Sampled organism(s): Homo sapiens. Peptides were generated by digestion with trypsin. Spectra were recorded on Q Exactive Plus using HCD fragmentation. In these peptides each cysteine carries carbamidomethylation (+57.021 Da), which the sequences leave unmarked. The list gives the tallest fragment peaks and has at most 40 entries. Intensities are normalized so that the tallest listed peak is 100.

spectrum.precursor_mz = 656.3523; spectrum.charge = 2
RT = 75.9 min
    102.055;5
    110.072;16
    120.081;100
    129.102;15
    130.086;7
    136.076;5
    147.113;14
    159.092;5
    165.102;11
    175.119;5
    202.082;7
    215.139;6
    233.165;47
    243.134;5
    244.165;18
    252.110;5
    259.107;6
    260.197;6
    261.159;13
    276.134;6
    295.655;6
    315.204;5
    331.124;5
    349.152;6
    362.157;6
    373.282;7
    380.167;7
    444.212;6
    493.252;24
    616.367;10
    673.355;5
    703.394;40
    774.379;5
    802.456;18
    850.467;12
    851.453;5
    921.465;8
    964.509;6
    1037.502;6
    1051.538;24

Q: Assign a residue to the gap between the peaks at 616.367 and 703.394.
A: Gap of 87.027 observed, consistent with residue mass 87.032 for serine (S).

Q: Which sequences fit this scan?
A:
1. LFSNFSGADLLK: confident

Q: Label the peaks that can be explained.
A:
120.081 → immonium F
233.165 → a2
703.394 → y7
1051.538 → y10
129.102 → y1-H2O
147.113 → y1
261.159 → b2
850.467 → y8
616.367 → y6
130.086 → y1-NH3
202.082 → internal-SN
373.282 → y3
260.197 → y2
964.509 → y9
349.152 → internal-FSN
331.124 → internal-SGAD